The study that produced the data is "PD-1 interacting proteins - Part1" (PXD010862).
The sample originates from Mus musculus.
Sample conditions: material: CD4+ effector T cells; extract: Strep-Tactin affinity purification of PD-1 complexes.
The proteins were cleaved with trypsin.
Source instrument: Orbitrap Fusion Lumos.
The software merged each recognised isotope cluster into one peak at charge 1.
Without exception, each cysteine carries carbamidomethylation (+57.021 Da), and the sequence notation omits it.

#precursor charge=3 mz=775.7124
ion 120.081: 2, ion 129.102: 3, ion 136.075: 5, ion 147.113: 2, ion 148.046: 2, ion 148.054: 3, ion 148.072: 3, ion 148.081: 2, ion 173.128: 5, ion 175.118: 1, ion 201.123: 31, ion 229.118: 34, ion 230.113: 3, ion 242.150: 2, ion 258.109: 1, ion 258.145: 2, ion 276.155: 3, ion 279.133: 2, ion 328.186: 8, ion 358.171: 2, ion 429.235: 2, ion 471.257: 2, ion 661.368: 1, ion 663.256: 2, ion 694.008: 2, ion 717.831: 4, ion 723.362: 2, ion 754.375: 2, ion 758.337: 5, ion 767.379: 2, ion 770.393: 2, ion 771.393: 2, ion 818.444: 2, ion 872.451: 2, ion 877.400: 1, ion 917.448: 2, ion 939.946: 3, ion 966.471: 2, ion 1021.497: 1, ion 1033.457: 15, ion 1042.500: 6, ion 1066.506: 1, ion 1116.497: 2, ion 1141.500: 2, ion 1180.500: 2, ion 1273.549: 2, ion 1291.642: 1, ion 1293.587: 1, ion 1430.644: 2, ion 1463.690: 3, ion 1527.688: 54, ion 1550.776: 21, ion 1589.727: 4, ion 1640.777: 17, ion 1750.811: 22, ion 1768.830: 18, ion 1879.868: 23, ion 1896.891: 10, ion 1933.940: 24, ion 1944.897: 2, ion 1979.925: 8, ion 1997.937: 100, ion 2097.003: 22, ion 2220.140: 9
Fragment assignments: 147.113 (y1), 276.155 (y2), 1033.457 (y9), 1180.500 (y10), 1293.587 (y11), 1430.644 (y12), 1527.688 (y13), 1640.777 (y14), 1768.830 (y15), 1896.891 (y16), 1997.937 (y17), 2097.003 (y18), 229.118 (b2), 328.186 (b3), 429.235 (b4), 1750.811 (b15), 129.102 (y1-H2O), 258.145 (y2-H2O), 1116.497 (y10-CH4SO), 1463.690 (y13-CH4SO), 1879.868 (y16-NH3), 939.946 (y16-H2O 2+), 1933.940 (y17-CH4SO), 1979.925 (y17-H2O), 201.123 (a2), 754.375 (precursor-CH4SO 3+), 230.113 (int TQ), 242.150 (int QL), 358.171 (int TQQ), 471.257 (int TQQL)
Ranked matches: {"DLVTQQLPHLM[+15.9949]PSNCGLEEK": "99%"}
Modified residues: oxidation on M11
Molecular formula: C98H161N27O34S2
Cleavages seen: 13 of 19
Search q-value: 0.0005
Protein match: Protein S100-A14 (S100a14, Q9D2Q8)
Protein positions: 48-67